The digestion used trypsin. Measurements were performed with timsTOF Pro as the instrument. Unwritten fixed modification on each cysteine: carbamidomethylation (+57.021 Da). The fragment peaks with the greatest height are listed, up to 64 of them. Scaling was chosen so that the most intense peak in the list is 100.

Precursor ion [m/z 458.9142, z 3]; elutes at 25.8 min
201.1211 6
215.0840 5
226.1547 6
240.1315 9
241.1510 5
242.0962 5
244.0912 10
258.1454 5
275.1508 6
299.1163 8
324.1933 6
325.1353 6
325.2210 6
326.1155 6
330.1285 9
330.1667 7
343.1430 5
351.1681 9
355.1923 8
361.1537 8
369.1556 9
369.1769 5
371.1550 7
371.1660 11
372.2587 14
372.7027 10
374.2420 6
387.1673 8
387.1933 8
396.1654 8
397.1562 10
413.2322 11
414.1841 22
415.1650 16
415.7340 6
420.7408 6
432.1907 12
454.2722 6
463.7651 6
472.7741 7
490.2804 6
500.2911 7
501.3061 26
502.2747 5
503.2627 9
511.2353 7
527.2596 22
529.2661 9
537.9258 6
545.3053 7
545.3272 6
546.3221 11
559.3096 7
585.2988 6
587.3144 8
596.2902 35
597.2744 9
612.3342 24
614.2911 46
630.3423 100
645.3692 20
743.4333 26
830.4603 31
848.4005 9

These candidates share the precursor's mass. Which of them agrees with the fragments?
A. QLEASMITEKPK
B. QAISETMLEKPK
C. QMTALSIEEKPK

C - QMTALSIEEKPK. b and y ion matches: 3 for A, 3 for B and 8 for C.

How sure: very high, 99%
Assignments:
m/z 630.3423: y5
m/z 614.2911: b6-H2O
m/z 830.4603: y7
m/z 743.4333: y6
m/z 501.3061: y4
m/z 612.3342: y5-H2O
m/z 527.2596: b5-H2O
m/z 414.1841: b4-H2O
m/z 415.1650: b4-NH3
m/z 372.2587: y3
m/z 432.1907: b4
m/z 361.1537: b3
m/z 330.1667: internal-SIE
m/z 415.7340: y7 2+
m/z 226.1547: y2-H2O
m/z 201.1211: internal-LS
m/z 463.7651: y8-NH3 2+
m/z 258.1454: internal-EK
m/z 343.1430: b3-H2O
m/z 242.0962: b2-H2O